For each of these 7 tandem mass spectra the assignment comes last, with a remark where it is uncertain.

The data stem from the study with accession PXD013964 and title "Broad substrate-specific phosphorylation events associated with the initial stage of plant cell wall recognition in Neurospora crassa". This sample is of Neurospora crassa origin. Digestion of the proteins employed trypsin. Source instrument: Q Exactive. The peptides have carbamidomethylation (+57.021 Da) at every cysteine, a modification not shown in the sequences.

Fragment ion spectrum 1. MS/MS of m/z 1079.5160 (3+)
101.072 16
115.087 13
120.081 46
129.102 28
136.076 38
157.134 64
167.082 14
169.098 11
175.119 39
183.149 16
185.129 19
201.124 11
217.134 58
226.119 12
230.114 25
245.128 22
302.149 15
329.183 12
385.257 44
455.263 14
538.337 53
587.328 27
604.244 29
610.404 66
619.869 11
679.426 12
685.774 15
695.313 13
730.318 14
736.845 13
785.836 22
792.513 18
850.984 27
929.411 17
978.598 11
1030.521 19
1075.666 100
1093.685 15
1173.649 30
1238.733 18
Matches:
1) ALPFGSEDARS(ph)PTYVTQYPSVLS(ph)PKPLR: 0.40
2) ALPFGS(ph)EDARSPTYVTQYPSVLS(ph)PKPLR: 0.25
3) ALPFGSEDARSPTYVT(ph)QYPSVLS(ph)PKPLR: 0.10
4) ALPFGSEDARSPT(ph)YVTQYPSVLS(ph)PKPLR: 0.05
5) other: 0.20
The site of the modification is ambiguous.
Source protein: Glycogenin (gnn, V5ILS6) | Observed mass: 3235.526 Da
Interpreted peaks, assuming the first: 1075.666 y10-H3PO4, 610.404 y5, 157.134 a2, 217.134 int PF-CO, 538.337 y10-H3PO4++, 120.081 imm(F), 385.257 y3, 175.119 y1, 136.076 imm(Y), 1173.649 y10, 587.328 y10++, 230.114 int TQ, 245.128 int PF, 185.129 b2, 1238.733 y11-H3PO4, 792.513 y7-H3PO4, 101.072 imm(Q), 302.149 int PFG, 329.183 int VTQ, 679.426 y6-H3PO4, 619.869 y11-H3PO4++, 201.124 int VT, 978.598 y9-H3PO4

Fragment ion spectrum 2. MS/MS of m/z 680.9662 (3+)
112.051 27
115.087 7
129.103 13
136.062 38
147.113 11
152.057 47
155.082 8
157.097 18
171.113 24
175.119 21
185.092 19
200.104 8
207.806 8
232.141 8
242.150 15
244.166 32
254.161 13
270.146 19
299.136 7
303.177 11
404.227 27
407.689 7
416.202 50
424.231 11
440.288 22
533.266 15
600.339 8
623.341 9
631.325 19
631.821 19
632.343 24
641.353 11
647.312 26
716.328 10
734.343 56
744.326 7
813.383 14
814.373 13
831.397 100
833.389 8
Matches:
1) LGAANSDSVDS(ph)LPSNETAGR: 0.50
2) LGAANSDS(ph)VDSLPSNETAGR: 0.30
3) LGAANS(ph)DSVDSLPSNETAGR: 0.15
The site of the modification is ambiguous.
Source protein: Oxysterol binding protein (NCU04610, Q1K6B0) | Observed mass: 2039.877 Da
Interpreted peaks, assuming the first: 831.397 y8, 734.343 y7, 416.202 y8++, 404.227 y4, 647.312 y6, 171.113 b2, 175.119 y1, 185.092 int PS, 157.097 int PS-CO, 242.150 b3, 533.266 y5, 813.383 y8-H2O, 814.373 y8-NH3, 303.177 y3, 716.328 b8, 200.104 int GAA, 232.141 y2, 407.689 y8-NH3++, 299.136 int PSN

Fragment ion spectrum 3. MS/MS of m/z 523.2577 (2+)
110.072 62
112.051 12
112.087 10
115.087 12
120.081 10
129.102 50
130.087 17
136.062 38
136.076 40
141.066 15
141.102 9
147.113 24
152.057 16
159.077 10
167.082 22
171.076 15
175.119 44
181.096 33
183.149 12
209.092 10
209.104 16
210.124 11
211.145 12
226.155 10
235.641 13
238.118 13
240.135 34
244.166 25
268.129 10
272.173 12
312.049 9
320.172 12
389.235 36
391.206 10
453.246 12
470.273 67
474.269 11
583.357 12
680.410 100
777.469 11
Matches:
1) ST(ph)PPLPPTR: 0.65
2) S(ph)TPPLPPTR: 0.35
The site of the modification is ambiguous.
Source protein: CUE domain-containing protein (NCU06893, Q7S3G0) | Observed mass: 1044.501 Da
Interpreted peaks, assuming the first: 680.410 y6, 470.273 y4, 175.119 y1, 389.235 y7++, 171.076 b2-H3PO4, 235.641 y4++, 453.246 y4-NH3, 583.357 y5, 474.269 prec-H3PO4++, 777.469 y7, 112.087 imm(R-NH3), 268.129 b3-H3PO4

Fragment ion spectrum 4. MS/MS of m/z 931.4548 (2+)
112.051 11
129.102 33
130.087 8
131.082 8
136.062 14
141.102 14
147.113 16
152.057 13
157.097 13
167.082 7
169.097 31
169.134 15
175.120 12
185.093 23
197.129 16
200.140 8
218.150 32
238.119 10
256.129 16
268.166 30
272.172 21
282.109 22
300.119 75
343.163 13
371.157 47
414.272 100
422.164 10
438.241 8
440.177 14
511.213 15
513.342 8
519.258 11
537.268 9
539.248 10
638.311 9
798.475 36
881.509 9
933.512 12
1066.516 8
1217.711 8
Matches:
1) SAPSDAPAVST(ph)PTSVPVAK: 0.75
2) SAPSDAPAVS(ph)TPTSVPVAK: 0.20
The site of the modification is ambiguous.
Source protein: Uncharacterized protein (NCU03035, Q7SDH3) | Observed mass: 1860.895 Da
Interpreted peaks, assuming the first: 414.272 y4, 300.119 int PSD, 371.157 int APSD, 798.475 y8, 129.102 y1-H2O, 218.150 y2, 268.166 int PAV, 282.109 int PSD-H2O, 147.113 y1, 256.129 b3, 511.213 b6-H2O, 440.177 b5-H2O, 343.163 b4, 238.119 b3-H2O, 539.248 int PSDAPA, 881.509 y9-H3PO4, 513.342 y5, 130.087 y1-NH3, 131.082 a2, 1066.516 y10, 200.140 y2-H2O

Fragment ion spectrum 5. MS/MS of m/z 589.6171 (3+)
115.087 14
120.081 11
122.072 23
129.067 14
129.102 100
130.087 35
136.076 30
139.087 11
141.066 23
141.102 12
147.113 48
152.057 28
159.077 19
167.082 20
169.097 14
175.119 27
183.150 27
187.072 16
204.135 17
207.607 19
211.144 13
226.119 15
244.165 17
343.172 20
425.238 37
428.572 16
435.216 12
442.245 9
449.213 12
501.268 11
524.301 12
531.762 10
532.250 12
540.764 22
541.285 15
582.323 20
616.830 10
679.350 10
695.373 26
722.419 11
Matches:
1) RADVPART(ph)PQAS(ph)PLK: 0.90
Mods: phosphorylation on T8 and phosphorylation on S12 | Backbone bonds with an ion: 3 of 14 | Source protein: histone acetyltransferase (NCU09825, Q7S1R7) | Observed mass: 1765.829 Da
Interpreted peaks: 129.102 y1-H2O, 147.113 y1, 425.238 b8-H3PO4++, 130.087 y1-NH3, 343.172 b3, 722.419 y7-H3PO4, 442.245 b4

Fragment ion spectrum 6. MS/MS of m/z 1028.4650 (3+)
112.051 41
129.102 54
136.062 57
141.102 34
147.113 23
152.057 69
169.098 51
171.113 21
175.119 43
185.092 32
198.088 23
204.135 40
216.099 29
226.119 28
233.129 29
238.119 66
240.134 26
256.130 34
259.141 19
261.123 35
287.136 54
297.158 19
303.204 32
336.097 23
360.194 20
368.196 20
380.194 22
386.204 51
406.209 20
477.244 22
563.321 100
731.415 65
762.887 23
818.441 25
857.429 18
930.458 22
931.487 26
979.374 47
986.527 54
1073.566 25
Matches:
1) ASGAVVGSGTNS(ph)PAPAS(ph)PAAAESPASPAPYVGK: 0.45
2) ASGAVVGS(ph)GTNS(ph)PAPASPAAAESPASPAPYVGK: 0.15
3) ASGAVVGS(ph)GTNSPAPAS(ph)PAAAESPASPAPYVGK: 0.10
4) ASGAVVGSGT(ph)NS(ph)PAPASPAAAESPASPAPYVGK: 0.05
5) other: 0.25
The site of the modification is ambiguous.
Observed mass: 3082.373 Da
Interpreted peaks, assuming the first: 563.321 y5, 238.119 int SPA-H2O, 731.415 y7, 129.102 y1-H2O, 287.136 b4, 986.527 y10, 386.204 b5, 204.135 y2, 256.130 int SPA, 303.204 y3, 216.099 b3, 240.134 int APA, 818.441 y8, 1073.566 y11, 147.113 y1, 198.088 b3-H2O, 336.097 int S(ph)PA, 360.194 int PYV, 368.196 b5-H2O, 259.141 a4

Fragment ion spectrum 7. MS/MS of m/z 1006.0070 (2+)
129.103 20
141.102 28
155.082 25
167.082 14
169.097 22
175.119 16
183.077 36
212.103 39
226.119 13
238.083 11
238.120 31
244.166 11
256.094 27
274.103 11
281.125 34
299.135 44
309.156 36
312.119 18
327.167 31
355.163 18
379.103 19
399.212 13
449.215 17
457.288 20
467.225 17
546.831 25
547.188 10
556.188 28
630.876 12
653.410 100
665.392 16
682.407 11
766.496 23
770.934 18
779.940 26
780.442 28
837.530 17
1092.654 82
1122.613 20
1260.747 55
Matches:
1) EGSVPNS(ph)PAPSAALPVGRPK: 0.98
Mods: phosphorylation on S7 | Backbone bonds with an ion: 8 of 19 | Source protein: Translation initiation factor 4B (NCU00457, Q7RXY7) | Observed mass: 2009.999 Da
Interpreted peaks: 653.410 y6, 1092.654 y11, 1260.747 y13, 212.103 int PN, 327.167 int APSA, 141.102 int PA-CO, 256.094 b3-H2O, 546.831 y11++, 766.496 y7, 169.097 int PA, 457.288 y4, 129.103 y1-H2O, 379.103 int PNS(ph), 355.163 b4-H2O, 770.934 y16-H3PO4++, 837.530 y8, 665.392 y14-H3PO4++, 630.876 y13++, 244.166 y2, 274.103 b3, 547.188 int PNS(ph)PA